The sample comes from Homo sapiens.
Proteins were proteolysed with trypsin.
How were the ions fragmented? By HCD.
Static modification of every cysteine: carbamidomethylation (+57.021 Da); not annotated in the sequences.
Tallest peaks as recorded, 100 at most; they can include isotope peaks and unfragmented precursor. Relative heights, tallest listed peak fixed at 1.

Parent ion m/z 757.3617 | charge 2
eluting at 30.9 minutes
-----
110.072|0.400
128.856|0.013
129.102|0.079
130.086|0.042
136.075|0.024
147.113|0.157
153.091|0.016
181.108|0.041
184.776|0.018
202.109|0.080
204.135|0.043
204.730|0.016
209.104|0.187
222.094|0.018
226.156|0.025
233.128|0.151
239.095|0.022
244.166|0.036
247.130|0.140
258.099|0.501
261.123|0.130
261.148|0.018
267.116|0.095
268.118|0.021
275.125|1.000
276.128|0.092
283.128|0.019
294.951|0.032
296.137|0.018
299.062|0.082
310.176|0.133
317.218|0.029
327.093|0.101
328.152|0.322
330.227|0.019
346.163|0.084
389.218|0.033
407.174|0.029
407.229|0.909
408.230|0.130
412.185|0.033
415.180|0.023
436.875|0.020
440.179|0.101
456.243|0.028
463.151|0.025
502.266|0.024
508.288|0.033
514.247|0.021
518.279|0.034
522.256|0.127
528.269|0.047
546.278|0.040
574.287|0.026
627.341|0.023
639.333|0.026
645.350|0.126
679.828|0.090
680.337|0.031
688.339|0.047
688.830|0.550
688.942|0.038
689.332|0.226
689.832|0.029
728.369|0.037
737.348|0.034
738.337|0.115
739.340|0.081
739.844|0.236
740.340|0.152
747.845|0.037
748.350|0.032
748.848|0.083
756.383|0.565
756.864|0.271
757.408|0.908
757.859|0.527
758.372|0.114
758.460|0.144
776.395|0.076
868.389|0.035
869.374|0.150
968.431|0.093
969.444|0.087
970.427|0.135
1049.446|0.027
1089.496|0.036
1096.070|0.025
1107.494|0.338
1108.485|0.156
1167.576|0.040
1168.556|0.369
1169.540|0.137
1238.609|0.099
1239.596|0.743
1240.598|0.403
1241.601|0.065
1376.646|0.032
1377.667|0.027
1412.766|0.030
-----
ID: HHASLVMSQ(+0.98)DPYK (secure, 99%)
Mods: deamidation on Q9; Formula: C66H100N18O21S; Calculated mass: 1512.7031 Da; Precursor mass error: +3.8 ppm; Matched intensity: 59%; Backbone bonds with an ion: 10 of 12; Source protein: Guanine nucleotide-binding protein subunit alpha-15 (GNA15, P30679); Neutral mass: 1512.709 Da; Stretches of unproven order: S4-L5, S8-Q9
Fragment matches:
imm H	110.072
y1-H2O	129.102
y1-NH3	130.086
imm Y	136.075
y1	147.113
HA-CO internal	181.108
HA internal	209.104
PY-CO internal	233.128
a2	247.130
PY internal	261.123
b2	275.125
b2+i	276.128
HAS internal	296.137
y2	310.176
b3-H2O	328.152
b3	346.163
y3-H2O	389.218
y3	407.229
y3+i	408.230
b4-H2O	415.180
MSQ(+0.98)D internal	463.151
y4	522.256
b5-H2O	528.269
b5	546.278
b6-H2O	627.341
b6	645.350
y12-H2O²⁺	679.828
y12²⁺	688.830
y12²⁺+i	689.332
y12²⁺+2i	689.832
y6	738.337
y6+i	739.340
p-NH3²⁺	748.848
b7	776.395
y7	869.374
y8	968.431
b10	1107.494
y10	1168.556
y11	1239.596
y11+i	1240.598
y11+2i	1241.601
y12	1376.646